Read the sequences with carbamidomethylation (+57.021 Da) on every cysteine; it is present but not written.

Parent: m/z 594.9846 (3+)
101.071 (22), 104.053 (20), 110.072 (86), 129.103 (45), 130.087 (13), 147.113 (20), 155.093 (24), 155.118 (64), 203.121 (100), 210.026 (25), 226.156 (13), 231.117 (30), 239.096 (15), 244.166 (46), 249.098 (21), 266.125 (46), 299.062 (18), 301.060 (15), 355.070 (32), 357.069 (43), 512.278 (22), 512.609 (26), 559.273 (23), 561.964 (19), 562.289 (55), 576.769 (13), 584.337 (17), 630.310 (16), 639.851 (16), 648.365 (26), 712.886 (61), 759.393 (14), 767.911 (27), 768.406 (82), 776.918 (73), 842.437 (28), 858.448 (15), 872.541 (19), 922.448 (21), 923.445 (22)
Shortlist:
1. VMQEQGTHPKFQKPK [0.99]
Modified residues: none | Monoisotopic mass: 1781.9247 Da | Mass error: +4.1 ppm | Protein match: Myosin-9 (MYH9, P35579) | Residues: 546-560 | Residues the ladder does not order: G6-H8, P9-K13
Interpreted peaks:
147.113  y1
244.166  y2
872.541  y7
584.337  y10++
648.365  y11++
712.886  y12++
776.918  y13++
842.437  y14++
561.964  y14+++
231.117  b2
129.103  y1-H2O
130.087  y1-NH3
226.156  y2-H2O
639.851  y11-NH3++
767.911  y13-H2O++
768.406  y13-NH3++
203.121  a2
101.071  immonium Q
104.053  immonium M
110.072  immonium H

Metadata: This sample is of Homo sapiens origin. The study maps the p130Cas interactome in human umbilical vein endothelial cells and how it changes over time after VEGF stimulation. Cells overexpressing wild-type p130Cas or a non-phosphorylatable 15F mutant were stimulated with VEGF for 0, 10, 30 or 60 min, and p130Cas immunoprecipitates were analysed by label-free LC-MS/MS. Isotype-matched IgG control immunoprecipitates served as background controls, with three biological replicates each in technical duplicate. Sample conditions: strain: HUVEC; material: endothelial cell lysate immunoprecipitate; treatment: VEGF; time: 60 min; extract: control IP (mouse IgG); method: nanoLC-MS/MS Q Exactive, label-free DDA. Enzymatic digestion was performed using trypsin. Note that fragmentation was by HCD.